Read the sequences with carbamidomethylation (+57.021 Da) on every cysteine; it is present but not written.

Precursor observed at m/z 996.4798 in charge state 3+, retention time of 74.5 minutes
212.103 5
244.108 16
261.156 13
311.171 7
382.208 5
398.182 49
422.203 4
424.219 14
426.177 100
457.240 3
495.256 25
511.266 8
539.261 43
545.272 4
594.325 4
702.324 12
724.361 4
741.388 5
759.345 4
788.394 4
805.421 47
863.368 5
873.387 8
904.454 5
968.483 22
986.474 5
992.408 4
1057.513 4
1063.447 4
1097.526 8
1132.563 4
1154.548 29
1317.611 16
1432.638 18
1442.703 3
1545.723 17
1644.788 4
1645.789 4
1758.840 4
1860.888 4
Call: (-17.03)-QAGWLYGGGLAATNVLDYGEYPNVAYNK
Reliability: high, 99%
Elemental formula: C138H195N33O42; Calculated mass: 2986.4137 Da; Share of listed intensity explained: 92%; From protein: Uptake hydrogenase large subunit (hoxG, P31891); Organism: Cupriavidus necator; Order not fixed by the main ion series: Q1-W4, A12-T13, P22-N23, N27-K28
Fragment assignments:
a3: 212.103
internal GW: 244.108
y2: 261.156
internal PNV: 311.171
internal PNVA: 382.208
a4: 398.182
y3: 424.219
b4: 426.177
y4: 495.256
a5: 511.266
b5: 539.261
internal PNVAY: 545.272
y5: 594.325
b6: 702.324
b7: 759.345
y7-NH3: 788.394
y7: 805.421
b9: 873.387
y8: 968.483
b10: 986.474
b11: 1057.513
y9: 1097.526
y10: 1154.548
y11: 1317.611
y12: 1432.638
b15: 1442.703
y13: 1545.723
y14: 1644.788
y14 iso1: 1645.789
y15: 1758.840

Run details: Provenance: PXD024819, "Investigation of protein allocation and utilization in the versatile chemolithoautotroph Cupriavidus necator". The sample analysed here came from Cupriavidus necator H16. Sample details: strain: H16 (DSM 428); genome: GCA_000009285.2; material: whole cells; setting: chemostat steady state; medium: minimal medium, ammonium limitation (fructose carbon source); dilution rate: 0.20 per hour. The peptides result from digestion with trypsin. Instrument used: Q Exactive HF. Fragmentation used: HCD.